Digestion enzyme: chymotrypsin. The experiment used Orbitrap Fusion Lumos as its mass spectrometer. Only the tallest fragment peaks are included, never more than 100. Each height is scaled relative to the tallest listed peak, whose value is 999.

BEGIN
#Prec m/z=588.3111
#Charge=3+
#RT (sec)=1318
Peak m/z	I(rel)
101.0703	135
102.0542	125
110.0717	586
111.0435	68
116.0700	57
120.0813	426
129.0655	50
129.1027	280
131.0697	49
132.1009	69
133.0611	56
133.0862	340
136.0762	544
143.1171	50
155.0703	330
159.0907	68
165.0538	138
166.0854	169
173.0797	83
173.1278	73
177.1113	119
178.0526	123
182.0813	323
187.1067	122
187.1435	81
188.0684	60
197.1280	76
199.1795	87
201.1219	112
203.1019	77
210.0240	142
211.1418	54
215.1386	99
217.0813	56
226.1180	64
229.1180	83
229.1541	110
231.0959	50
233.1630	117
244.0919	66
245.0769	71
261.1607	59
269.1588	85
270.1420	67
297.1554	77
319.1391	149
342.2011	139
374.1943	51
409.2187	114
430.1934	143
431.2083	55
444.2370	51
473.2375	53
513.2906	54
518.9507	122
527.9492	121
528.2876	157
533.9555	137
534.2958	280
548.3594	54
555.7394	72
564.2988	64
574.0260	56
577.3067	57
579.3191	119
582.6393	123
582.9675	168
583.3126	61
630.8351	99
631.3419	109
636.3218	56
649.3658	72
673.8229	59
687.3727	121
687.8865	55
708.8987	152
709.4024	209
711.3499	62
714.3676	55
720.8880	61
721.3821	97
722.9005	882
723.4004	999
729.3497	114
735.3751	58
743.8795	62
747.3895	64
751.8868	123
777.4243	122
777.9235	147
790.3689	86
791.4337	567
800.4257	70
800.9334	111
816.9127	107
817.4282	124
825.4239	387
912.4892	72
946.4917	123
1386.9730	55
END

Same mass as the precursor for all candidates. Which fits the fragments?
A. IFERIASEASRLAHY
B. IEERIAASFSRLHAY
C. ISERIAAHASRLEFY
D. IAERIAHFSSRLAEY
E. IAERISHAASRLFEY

A fits best. Matched b and y ions: 12 for A, 6 for B, 4 for C, 3 for D and 3 for E.

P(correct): 0.99
Assignments:
imm. E: 102.0542
imm. H: 110.0717
imm. F: 120.0813
imm. Y: 136.0762
y1: 182.0813
a2: 233.1630
b2: 261.1607
y2: 319.1391
y7(2+): 409.2187
b4-18: 528.2876
precursor-17(3+): 582.6393
b11(2+): 630.8351
b11(2+) 13C: 631.3419
b12(2+): 687.3727
b13(2+): 722.9005
b13(2+) 13C: 723.4004
y13(2+): 751.8868
b14(2+): 791.4337
b7-17: 800.4257
y14-17(2+): 816.9127
y7: 817.4282
y14(2+): 825.4239
b8: 946.4917